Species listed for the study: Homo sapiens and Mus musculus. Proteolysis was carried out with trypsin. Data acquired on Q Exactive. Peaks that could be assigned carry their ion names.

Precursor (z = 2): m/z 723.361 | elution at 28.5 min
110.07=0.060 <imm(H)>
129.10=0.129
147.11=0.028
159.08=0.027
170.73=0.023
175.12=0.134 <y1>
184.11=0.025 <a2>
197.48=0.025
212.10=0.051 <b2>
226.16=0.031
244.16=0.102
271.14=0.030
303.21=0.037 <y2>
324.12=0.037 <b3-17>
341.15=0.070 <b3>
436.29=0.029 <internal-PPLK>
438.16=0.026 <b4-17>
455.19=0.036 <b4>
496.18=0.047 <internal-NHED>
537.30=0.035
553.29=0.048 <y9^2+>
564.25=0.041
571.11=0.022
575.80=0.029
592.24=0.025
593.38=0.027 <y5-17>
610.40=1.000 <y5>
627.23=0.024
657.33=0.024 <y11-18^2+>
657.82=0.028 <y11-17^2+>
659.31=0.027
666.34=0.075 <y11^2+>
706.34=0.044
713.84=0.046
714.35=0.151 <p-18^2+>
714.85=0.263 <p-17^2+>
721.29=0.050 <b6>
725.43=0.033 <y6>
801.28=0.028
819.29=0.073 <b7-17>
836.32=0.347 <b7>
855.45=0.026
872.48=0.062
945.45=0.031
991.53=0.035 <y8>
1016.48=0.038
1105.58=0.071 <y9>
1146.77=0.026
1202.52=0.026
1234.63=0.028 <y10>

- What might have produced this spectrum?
  1) NPENHEDPPLKR | secure

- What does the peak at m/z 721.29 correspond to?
  The signal at m/z 721.29 is annotated b6: the first 6 residues (NPENHE), charge 1+.

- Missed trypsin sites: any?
  Missed after K11; count 1.